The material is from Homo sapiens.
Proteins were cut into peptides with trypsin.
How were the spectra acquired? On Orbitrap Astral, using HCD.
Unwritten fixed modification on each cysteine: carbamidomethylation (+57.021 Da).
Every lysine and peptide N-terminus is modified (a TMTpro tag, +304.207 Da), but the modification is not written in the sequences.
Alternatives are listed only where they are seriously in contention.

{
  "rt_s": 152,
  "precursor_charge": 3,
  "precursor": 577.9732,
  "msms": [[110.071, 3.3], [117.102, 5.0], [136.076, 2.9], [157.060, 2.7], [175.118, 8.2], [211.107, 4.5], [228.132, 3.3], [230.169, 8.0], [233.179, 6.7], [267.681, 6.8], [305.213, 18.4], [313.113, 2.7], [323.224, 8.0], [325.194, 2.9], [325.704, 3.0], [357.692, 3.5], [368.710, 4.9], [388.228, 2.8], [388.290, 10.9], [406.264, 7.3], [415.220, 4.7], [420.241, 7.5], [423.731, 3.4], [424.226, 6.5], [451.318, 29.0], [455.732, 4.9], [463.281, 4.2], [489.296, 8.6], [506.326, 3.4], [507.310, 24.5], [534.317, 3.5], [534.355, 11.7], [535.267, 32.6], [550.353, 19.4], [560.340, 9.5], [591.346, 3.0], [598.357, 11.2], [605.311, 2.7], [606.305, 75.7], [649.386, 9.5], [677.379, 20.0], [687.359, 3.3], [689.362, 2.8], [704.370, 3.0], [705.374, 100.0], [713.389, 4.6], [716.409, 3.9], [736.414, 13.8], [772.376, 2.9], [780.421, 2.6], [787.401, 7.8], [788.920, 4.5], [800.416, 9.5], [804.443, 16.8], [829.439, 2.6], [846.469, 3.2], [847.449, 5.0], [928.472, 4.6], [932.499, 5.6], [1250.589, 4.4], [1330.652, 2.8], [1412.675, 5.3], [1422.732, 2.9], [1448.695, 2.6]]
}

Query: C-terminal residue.
Lysine (K)

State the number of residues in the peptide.
Number of residues: 10.

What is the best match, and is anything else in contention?
DDAVVQSDM[+15.9949]K (prob. 99%)

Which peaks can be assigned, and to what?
{"b4+": 705.374, "b3+": 606.305, "b2+": 535.267, "y1+": 451.318, "a4+": 677.379, "tag ion": 305.213, "b5+": 804.443, "y4-CH4SO+": 736.414, "y2-CH4SO+": 534.355, "y2+": 598.357, "y4+": 800.416, "y3-CH4SO+": 649.386, "b1+": 420.241, "b6+": 932.499, "y5-H2O++": 455.732, "y3+": 713.389, "y5+": 928.472, "int(VQ)": 228.132, "b4-H2O+": 687.359}

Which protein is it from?
Heat shock cognate 71 kDa protein (HSPA8, P11142), residues 79 to 88.

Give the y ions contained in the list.
y1, y2, y3, y4 and y5.